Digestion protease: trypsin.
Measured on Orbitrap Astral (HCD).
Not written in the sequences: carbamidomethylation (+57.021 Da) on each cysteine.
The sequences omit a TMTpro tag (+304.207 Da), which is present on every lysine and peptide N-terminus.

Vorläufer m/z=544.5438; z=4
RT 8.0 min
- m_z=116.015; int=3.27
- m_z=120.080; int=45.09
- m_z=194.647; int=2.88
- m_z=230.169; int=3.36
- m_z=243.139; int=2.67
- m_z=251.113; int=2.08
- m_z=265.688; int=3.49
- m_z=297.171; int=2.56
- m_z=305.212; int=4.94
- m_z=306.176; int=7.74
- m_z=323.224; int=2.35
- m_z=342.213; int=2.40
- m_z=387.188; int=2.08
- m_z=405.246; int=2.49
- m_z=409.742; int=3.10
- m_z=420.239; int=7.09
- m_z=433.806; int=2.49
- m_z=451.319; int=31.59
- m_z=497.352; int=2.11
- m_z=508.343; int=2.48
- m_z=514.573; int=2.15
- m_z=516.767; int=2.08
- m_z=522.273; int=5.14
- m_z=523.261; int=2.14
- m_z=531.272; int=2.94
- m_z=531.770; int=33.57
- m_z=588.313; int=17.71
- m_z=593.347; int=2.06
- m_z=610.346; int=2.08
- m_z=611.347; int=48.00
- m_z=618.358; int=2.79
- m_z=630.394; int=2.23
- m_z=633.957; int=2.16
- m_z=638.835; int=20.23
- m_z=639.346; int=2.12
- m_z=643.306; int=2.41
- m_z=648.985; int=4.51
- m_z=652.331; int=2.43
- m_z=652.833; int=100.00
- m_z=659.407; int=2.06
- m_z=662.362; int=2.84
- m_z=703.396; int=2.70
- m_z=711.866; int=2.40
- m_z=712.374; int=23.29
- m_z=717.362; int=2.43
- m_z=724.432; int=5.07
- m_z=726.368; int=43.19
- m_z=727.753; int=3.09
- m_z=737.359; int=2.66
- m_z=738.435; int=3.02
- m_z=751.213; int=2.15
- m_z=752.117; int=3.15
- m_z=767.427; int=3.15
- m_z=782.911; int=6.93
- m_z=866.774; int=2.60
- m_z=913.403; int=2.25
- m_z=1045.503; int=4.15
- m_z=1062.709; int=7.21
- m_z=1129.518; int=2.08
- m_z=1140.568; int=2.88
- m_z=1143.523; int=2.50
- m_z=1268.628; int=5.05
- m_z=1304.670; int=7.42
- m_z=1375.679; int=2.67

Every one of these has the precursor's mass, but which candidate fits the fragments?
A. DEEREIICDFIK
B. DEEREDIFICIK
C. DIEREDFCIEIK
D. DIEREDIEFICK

The answer is D, DIEREDIEFICK.

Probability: 0.99
Annotation: 120.080 immonium F | 305.212 intact tag | 306.176 y2(2+) | 409.742 b4(2+) | 420.239 b1 | 451.319 y1 | 523.261 b6-NH3(2+) | 531.770 b6(2+) | 588.313 b7(2+) | 611.347 y2 | 652.833 b8(2+) | 662.362 b3 | 717.362 b9-H2O(2+) | 724.432 y3 | 726.368 b9(2+) | 782.911 b10(2+) | 1045.503 b6-NH3 | 1304.670 b8